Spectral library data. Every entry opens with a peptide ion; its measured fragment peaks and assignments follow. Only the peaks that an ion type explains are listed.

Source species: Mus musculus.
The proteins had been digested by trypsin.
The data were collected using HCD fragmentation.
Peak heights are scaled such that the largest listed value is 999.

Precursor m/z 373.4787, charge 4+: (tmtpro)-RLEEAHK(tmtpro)
181.109/56 (int(AH-CO))
209.104/80 (int(AH))
231.162/73 (b1++)
294.693/290 (y2++)
305.215/274 (intact tag)
330.212/75 (y3++)
352.225/201 (b3++)
416.746/955 (b4++)
451.320/999 (y1)
452.265/658 (b5++)
520.795/145 (b6++)
557.374/59 (b2-NH3)
588.380/68 (y2)
686.416/53 (b3-NH3)
832.486/87 (b4)
Conf.: confident, 98%

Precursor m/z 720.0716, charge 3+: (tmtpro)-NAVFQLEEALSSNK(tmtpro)
120.081/360 (immonium F)
243.134/192 (int(LE))
259.093/167 (int(EE))
276.134/342 (int(FQ))
372.176/158 (int(LEE))
451.320/895 (y1)
565.364/355 (y2)
589.363/999 (b3)
652.395/434 (y3)
736.432/515 (b4)
739.427/767 (y4)
852.512/302 (y5)
864.490/924 (b5)
977.574/273 (b6)
Conf.: confident, 99%